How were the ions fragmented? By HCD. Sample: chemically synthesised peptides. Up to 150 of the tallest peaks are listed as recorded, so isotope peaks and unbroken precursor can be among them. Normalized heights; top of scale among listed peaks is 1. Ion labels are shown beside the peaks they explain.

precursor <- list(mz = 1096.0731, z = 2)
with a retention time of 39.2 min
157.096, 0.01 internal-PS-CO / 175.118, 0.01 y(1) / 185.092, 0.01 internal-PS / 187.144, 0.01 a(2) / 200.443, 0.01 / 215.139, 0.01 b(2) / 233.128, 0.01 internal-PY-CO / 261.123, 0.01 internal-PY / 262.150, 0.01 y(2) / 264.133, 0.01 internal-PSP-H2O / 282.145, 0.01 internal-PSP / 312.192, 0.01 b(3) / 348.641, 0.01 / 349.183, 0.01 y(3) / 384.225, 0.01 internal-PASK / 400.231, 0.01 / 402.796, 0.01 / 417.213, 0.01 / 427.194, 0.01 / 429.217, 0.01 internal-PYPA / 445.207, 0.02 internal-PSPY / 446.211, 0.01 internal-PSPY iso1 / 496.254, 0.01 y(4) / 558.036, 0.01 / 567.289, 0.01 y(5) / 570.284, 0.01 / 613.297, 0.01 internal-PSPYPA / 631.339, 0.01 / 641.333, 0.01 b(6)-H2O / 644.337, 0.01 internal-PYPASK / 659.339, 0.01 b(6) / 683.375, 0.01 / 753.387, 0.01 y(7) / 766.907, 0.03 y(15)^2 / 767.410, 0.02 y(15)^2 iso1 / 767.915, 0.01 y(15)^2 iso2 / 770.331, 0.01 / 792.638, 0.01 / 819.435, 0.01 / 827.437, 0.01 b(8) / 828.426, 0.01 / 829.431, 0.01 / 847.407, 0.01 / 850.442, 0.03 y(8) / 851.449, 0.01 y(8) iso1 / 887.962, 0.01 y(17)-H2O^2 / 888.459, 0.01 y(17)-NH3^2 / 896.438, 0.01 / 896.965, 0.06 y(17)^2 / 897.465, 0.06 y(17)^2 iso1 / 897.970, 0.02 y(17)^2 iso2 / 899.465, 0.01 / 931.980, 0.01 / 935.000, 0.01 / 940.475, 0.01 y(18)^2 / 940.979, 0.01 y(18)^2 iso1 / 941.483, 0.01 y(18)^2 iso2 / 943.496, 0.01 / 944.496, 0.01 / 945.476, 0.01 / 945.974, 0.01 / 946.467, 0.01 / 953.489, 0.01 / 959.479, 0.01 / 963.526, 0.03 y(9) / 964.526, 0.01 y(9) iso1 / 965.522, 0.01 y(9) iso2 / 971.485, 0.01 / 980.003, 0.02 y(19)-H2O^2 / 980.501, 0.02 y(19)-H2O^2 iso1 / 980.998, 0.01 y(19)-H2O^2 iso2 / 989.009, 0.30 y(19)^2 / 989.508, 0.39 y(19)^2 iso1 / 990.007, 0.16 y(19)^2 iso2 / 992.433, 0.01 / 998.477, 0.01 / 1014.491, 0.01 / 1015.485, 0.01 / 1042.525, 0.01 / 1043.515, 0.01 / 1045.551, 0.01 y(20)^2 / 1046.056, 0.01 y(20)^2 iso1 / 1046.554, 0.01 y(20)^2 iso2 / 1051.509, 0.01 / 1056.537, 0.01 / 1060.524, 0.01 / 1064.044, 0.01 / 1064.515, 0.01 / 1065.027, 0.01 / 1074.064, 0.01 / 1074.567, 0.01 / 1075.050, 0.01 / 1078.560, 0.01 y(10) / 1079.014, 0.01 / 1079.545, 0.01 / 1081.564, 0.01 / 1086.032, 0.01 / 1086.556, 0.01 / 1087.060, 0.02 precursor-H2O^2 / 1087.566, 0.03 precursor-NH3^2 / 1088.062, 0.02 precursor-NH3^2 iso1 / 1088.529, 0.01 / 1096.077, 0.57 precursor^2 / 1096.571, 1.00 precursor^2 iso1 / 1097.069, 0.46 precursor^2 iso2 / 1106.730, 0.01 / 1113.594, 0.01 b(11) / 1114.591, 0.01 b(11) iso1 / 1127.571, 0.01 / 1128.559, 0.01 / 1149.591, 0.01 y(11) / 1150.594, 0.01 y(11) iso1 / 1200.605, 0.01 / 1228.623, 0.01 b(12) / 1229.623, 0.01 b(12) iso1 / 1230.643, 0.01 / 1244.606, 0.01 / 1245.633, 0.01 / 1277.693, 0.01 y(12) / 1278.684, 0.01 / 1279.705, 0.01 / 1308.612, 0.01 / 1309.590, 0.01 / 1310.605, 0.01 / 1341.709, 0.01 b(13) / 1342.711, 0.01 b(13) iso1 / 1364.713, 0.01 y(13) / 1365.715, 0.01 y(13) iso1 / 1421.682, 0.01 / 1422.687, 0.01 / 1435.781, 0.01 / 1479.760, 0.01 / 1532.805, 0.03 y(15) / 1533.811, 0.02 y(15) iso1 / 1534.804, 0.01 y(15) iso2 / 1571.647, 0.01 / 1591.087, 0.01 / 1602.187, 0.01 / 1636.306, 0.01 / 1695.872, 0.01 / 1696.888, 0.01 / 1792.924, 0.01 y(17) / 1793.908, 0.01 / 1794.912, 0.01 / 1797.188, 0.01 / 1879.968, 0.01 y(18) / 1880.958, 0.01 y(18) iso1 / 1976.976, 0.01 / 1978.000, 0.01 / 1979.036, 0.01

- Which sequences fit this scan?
  TIPSPYPASKADIPSVAFSSR
Estimated confidence: 99%